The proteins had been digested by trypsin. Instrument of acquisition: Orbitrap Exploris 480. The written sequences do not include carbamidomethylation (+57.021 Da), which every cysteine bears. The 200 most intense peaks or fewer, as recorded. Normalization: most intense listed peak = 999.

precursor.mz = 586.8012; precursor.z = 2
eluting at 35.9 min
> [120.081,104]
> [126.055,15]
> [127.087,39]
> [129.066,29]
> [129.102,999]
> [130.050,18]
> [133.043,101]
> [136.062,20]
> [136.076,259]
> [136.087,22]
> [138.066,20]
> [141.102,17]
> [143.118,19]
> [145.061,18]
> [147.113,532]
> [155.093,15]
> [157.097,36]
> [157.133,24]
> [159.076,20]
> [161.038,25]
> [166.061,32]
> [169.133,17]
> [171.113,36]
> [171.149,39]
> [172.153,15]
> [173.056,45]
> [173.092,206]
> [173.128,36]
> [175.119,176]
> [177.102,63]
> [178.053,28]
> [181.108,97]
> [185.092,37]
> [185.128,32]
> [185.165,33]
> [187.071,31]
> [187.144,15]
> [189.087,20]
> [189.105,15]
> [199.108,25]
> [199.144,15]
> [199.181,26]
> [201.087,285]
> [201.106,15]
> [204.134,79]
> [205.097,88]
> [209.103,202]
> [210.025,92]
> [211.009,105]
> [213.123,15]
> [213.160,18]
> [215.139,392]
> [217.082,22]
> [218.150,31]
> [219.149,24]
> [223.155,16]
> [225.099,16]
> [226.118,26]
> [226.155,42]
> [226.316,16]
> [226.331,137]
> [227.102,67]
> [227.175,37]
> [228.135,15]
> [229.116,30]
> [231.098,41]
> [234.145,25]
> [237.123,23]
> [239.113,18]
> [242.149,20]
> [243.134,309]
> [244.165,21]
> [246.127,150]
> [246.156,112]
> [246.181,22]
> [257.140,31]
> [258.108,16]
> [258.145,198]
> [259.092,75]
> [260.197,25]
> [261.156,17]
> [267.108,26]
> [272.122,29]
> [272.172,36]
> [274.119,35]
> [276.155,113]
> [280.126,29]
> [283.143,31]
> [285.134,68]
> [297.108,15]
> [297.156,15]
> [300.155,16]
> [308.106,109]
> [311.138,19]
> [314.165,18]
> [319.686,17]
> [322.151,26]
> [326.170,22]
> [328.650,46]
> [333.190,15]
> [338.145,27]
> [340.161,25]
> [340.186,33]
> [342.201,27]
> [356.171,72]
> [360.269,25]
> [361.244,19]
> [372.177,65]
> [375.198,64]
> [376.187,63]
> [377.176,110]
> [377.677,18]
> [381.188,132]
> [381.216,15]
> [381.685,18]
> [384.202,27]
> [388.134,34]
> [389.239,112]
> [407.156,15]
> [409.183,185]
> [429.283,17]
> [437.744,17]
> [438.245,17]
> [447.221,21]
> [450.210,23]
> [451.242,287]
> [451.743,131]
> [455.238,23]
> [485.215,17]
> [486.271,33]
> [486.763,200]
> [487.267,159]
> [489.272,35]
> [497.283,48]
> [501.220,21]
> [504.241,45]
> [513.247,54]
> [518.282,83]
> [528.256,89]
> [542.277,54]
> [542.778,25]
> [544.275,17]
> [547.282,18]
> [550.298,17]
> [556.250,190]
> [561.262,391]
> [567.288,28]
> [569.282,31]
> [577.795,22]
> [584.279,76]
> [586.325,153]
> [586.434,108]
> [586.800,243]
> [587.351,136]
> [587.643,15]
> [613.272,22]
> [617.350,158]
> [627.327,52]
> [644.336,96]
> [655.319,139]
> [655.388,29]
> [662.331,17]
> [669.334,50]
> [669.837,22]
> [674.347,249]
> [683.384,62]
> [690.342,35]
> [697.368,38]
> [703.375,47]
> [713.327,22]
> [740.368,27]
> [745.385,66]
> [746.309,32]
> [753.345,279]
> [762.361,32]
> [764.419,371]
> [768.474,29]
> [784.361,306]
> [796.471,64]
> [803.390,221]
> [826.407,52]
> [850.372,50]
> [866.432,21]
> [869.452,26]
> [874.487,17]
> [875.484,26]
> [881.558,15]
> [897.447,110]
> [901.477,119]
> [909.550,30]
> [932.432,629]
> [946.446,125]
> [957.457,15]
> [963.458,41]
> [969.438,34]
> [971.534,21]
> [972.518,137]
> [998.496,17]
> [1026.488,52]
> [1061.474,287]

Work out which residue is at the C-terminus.
K, that is, lysine.

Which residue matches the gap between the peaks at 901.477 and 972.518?
The gap amounts to 71.041; the matching residue is alanine (A) at residue mass 71.037.

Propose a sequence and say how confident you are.
AEAHFVELEK
Match confidence: high

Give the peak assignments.
147.11  y1
276.16  y2
389.24  y3
518.28  y4
617.35  y5
764.42  y6
901.48  y7
451.24  y7(2+)
972.52  y8
486.76  y8(2+)
201.09  b2
272.12  b3
409.18  b4
556.25  b5
655.32  b6
784.36  b7
897.45  b8
1026.49  b9
129.10  y1-H2O
258.15  y2-H2O
542.28  y9-H2O(2+)
173.09  a2
381.19  a4
528.26  a5
627.33  a6
869.45  a8
998.50  a9
577.80  precursor-H2O(2+)
586.80  precursor(2+)
338.15  int(EAH)
342.20  int(VEL)
356.17  int(AHF)
376.19  int(FVE)
384.20  int(HFV)
455.24  int(AHFV)
485.22  int(EAHF)
489.27  int(FVEL)
513.25  int(HFVE)
120.08  imm. F
451.74  y7(2+)+i
487.27  y8(2+)+i
542.78  y9-H2O(2+)+i
Probable second peptide in the scan: IEEELGEEAR (2+, m/z 587.78): y1 175.12, b2 243.13, y2 246.16, b3 372.18, y3 375.20, b4 501.22, y4 504.24, y5 561.26, y6 674.35, y7 803.39, y8 932.43, y9 1061.47